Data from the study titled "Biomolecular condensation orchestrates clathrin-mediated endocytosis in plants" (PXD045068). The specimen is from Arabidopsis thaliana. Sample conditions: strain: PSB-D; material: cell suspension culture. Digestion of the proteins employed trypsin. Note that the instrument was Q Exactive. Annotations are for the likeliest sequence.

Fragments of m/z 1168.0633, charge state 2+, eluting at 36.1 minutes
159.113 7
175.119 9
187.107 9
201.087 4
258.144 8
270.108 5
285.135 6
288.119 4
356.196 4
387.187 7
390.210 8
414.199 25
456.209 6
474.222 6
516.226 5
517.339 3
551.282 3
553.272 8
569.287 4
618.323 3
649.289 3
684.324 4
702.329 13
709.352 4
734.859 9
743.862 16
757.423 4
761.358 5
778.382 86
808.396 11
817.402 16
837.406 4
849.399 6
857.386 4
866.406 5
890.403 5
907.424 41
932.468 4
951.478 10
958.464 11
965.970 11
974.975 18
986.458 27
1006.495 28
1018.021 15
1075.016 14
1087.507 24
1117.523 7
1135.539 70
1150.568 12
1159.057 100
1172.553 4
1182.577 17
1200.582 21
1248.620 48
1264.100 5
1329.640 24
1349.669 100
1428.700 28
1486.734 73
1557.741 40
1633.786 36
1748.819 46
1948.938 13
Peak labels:
159.113: a2
175.119: y1
187.107: b2
201.087: int(AE)
258.144: b3
270.108: int(AES-H2O)
285.135: int(FH)
288.119: int(AES)
387.187: b4
390.210: y4
456.209: b5-H2O
474.222: b5
553.272: y5
569.287: b6-H2O
684.324: b7-H2O
702.329: b7
734.859: y13-H2O(2+)
743.862: y13(2+)
761.358: y7-NH3
778.382: y7
808.396: y14-H2O(2+)
817.402: y14(2+)
849.399: b8
866.406: y15-NH3(2+)
890.403: y8-NH3
907.424: y8
958.464: a9
965.970: y17-H2O(2+)
974.975: y17(2+)
986.458: b9
1006.495: y9
1075.016: y19(2+)
1087.507: b10
1117.523: y10-H2O
1135.539: y10
1159.057: parent-H2O(2+)
1182.577: b11-H2O
1200.582: b11
1248.620: y11
1329.640: b12
1349.669: y12
1428.700: b13
1486.734: y13
1557.741: b14
1633.786: y14
1748.819: y15
1948.938: y17
Candidate: SVAESIDFHTIEVEPQYSGAR
ID confidence: secure, 99%
Alternatives: -
Modifications: none
Molecular formula: C102H155N27O36
Explained intensity: 90%
Backbone bonds with an ion: 16 of 20
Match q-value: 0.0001
Source protein: Serine/threonine-protein phosphatase 5 (At2g42810, A0A178VPU7)
Species: Arabidopsis thaliana
Precursor neutral mass: 2334.112 Da
Stretches of unproven order: S1-V2, P15-Q16, S18-A20